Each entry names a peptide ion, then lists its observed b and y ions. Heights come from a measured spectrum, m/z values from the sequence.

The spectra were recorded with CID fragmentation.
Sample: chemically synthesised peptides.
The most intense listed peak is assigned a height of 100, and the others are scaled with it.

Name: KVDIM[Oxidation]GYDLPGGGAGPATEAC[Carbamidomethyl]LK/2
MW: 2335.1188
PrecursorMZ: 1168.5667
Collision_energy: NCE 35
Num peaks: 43
420.228 3 y3
456.282 1 b4
491.265 6 y4
603.317 2 b5
620.307 3 y5
660.339 1 b6
721.355 4 y6
792.392 2 y7
808.393 1 b17^2+
823.402 6 b7
838.901 1 y17^2+
867.412 2 y18^2+
889.445 10 y8
923.438 3 b19^2+
938.429 43 b8
940.930 3 y19^2+
946.466 16 y9
958.957 2 b20^2+
997.471 4 y20^2+
1017.503 7 y10
1038.972 4 b21^2+
1051.513 41 b9
1054.985 3 y21^2+
1074.525 7 y11
1095.514 5 b22^2+
1104.519 18 y22^2+
1131.546 13 y12
1188.568 8 y13
1205.587 2 b11
1262.609 2 b12
1285.620 100 y14
1319.630 3 b13
1390.667 8 b14
1398.705 50 y15
1447.689 4 b15
1513.732 10 y16
1615.778 3 b17
1676.795 2 y17
1716.826 2 b18
1733.816 5 y18
1845.869 3 b19
1880.852 2 y19
1993.936 2 y20

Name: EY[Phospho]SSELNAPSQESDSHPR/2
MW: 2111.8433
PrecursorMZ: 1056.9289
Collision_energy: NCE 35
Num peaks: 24
409.231 2 y3
496.263 13 y4
611.290 4 y5
676.186 1 b5
698.322 10 y6
719.339 4 y13^2+
783.861 4 y14^2+
789.270 2 b6
827.364 9 y7
870.893 5 y16^2+
903.313 4 b7
921.347 1 b16^2+
955.423 3 y8
974.350 13 b8
992.408 30 y17^2+
1042.455 3 y9
1139.508 100 y10
1210.545 30 y11
1286.494 1 b11
1324.588 19 y12
1415.536 2 b12
1437.672 13 y13
1617.595 4 b14
1841.686 3 b16

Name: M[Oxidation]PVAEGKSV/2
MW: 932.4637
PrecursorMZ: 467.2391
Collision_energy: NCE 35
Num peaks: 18
205.118 42 y2
245.095 47 b2
333.213 5 y3
344.164 58 b3
345.195 16 y7^2+
365.184 11 b7^2+
390.235 87 y4
393.721 13 y8^2+
408.700 26 b8^2+
415.201 24 b4
519.277 39 y5
544.244 29 b5
590.314 100 y6
601.265 13 b6
689.383 63 y7
729.360 71 b7
786.436 21 y8
816.392 5 b8

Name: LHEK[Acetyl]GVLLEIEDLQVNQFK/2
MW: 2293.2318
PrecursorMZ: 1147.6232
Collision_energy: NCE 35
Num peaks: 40
380.193 8 b3
422.240 4 y3
536.283 30 y4
550.298 18 b4
607.320 10 b5
617.327 3 y10^2+
635.351 26 y5
681.849 1 y11^2+
706.388 66 b6
709.880 1 b12^2+
763.410 25 y6
766.422 3 b13^2+
819.472 65 b7
830.451 2 b14^2+
844.467 2 y14^2+
876.494 68 y7
932.556 92 b8
937.007 4 b16^2+
958.030 3 y16^2+
991.521 42 y8
1001.036 6 b17^2+
1022.552 14 y17^2+
1061.599 75 b9
1074.570 18 b18^2+
1091.081 30 y18^2+
1120.563 68 y9
1174.683 40 b10
1233.647 74 y10
1303.726 35 b11
1362.690 100 y11
1418.753 50 b12
1475.774 77 y12
1531.837 33 b13
1588.858 83 y13
1659.895 27 b14
1687.927 8 y14
1744.948 36 y15
1758.964 30 b15
1873.007 6 b16
1915.053 18 y16

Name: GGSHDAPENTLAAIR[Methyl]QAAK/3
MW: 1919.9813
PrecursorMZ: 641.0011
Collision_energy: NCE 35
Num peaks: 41
218.150 2 y2
227.588 2 b5^2+
289.187 1 y3
294.185 1 y5^2+
311.633 7 b7^2+
339.141 7 b4
376.154 2 b8^2+
386.245 2 y7^2+
417.246 2 y4
421.764 7 y8^2+
433.175 2 b9^2+
454.168 19 b5
478.306 5 y9^2+
483.699 11 b10^2+
525.205 25 b6
528.830 4 y10^2+
540.241 7 b11^2+
575.760 9 b12^2+
585.851 10 y11^2+
587.362 9 y5
611.278 5 b13^2+
622.258 14 b7
667.820 1 b14^2+
698.899 99 y13^2+
700.446 14 y6
734.418 93 y14^2+
751.301 6 b8
752.879 11 b15^2+
771.484 17 y7
791.931 100 y15^2+
816.908 9 b16^2+
842.521 31 y8
852.427 22 b17^2+
860.460 10 y16^2+
865.344 6 b9
887.945 57 b18^2+
903.977 1 y17^2+
955.605 6 y9
966.391 9 b10
1056.652 1 y10
1079.475 2 b11

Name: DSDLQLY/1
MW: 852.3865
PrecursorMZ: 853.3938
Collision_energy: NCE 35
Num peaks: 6
318.093 5 b3
423.224 5 y3
431.177 10 b4
559.236 22 b5
651.335 1 y5
672.320 100 b6

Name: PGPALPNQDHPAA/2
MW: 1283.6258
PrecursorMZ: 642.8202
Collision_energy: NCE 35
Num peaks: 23
252.134 2 b3
258.145 9 y3
323.171 17 b4
395.204 3 y4
436.255 41 b5
481.738 3 y9^2+
510.231 3 y5
514.251 6 b10^2+
517.257 1 y10^2+
533.308 2 b6
562.778 3 b11^2+
565.783 40 y11^2+
594.294 10 y12^2+
598.296 22 b12^2+
752.332 3 y7
775.410 3 b8
849.385 100 y8
890.437 6 b9
962.469 13 y9
1027.496 23 b10
1033.506 2 y10
1130.559 2 y11
1187.580 1 y12

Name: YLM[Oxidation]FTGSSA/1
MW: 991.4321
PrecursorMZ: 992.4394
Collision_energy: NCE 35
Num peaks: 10
422.188 1 y5
424.190 16 b3
569.257 21 y6
571.258 16 b4
672.306 58 b5
716.292 29 y7
729.328 37 b6
816.360 63 b7
829.376 1 y8
903.392 100 b8

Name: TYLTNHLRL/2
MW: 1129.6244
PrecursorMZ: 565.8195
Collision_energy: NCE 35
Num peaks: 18
265.118 35 b2
269.677 2 y4^2+
288.203 14 y2
326.698 5 y5^2+
377.222 7 y6^2+
378.202 10 b3
401.287 15 y3
433.764 100 y7^2+
479.250 6 b4
500.272 74 b8^2+
515.296 17 y8^2+
538.346 53 y4
593.293 1 b5
652.389 25 y5
730.352 7 b6
753.437 60 y6
843.436 10 b7
866.521 45 y7

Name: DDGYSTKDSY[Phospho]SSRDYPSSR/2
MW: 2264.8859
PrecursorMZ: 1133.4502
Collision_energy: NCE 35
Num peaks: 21
446.236 5 y4
609.299 38 y5
724.326 3 y6
750.294 1 y12^2+
767.321 2 b7
814.341 2 y13^2+
864.865 8 y14^2+
882.348 16 b8
908.381 4 y15^2+
969.380 38 b9
989.913 2 y16^2+
1018.423 100 y17^2+
1054.491 5 y9
1075.937 89 y18^2+
1297.521 1 y10
1384.553 25 y11
1386.473 1 b12
1499.580 5 y12
1542.574 4 b13
1657.601 19 b14
1820.665 4 b15

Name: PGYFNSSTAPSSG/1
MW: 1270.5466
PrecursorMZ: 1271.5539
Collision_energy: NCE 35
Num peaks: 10
465.213 4 b4
579.256 9 b5
666.288 9 b6
693.305 11 y8
753.320 6 b7
854.368 15 b8
925.405 100 b9
1022.458 4 b10
1109.490 13 b11
1196.522 32 b12

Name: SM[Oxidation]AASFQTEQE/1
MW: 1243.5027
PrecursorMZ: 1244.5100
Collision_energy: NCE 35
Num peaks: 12
464.181 6 b5
611.249 2 b6
634.268 17 y5
739.308 14 b7
781.336 13 y6
840.356 14 b8
868.368 11 y7
939.405 19 y8
969.398 26 b9
1010.443 22 y9
1097.457 100 b10
1157.478 5 y10